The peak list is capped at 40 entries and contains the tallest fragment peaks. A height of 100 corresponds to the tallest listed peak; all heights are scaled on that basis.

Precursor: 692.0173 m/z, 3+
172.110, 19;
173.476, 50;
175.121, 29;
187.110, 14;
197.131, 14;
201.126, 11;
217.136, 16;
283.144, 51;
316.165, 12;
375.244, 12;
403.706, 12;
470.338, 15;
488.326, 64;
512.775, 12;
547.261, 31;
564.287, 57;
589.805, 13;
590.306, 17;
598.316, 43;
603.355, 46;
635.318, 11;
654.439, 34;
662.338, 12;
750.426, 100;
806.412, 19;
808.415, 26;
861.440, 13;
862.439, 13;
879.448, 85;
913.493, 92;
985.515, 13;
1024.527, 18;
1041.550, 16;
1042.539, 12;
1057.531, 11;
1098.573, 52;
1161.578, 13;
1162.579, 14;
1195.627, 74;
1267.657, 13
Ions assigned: 750.426 y(6), 913.493 y(7), 879.448 b(8), 1195.627 y(10), 488.326 y(4), 564.287 b(5), 1098.573 y(9), 283.144 int PGQ, 603.355 y(5), 598.316 y(10)^2, 547.261 b(5)-NH3, 175.121 y(1), 808.415 b(7), 1024.527 y(8)-NH3, 590.306 y(10)-NH3^2+i, 1041.550 y(8), 1162.579 b(11)+i, 1161.578 b(11), 861.440 b(8)-H2O, 862.439 b(8)-H2O+i, 589.805 y(10)-NH3^2, 375.244 y(3), 201.126 int LS
Best hit: KSSFNPFAPGQYFDLSIR
Confidence in the match: almost certain, 99%
Chemical formula: C97H140N24O27
Share of listed intensity explained: 76%
Bond coverage: 11 of 17
Precursor neutral mass: 2073.030 Da
Order not shown by the fragments: K1-N5, P6-F7, S16-I17

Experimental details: Derived from Sus scrofa. Sample conditions: material: small intestinal submucosa; treatment: decellularized (commercial). Protease: trypsin. Analysis was carried out on Orbitrap Fusion.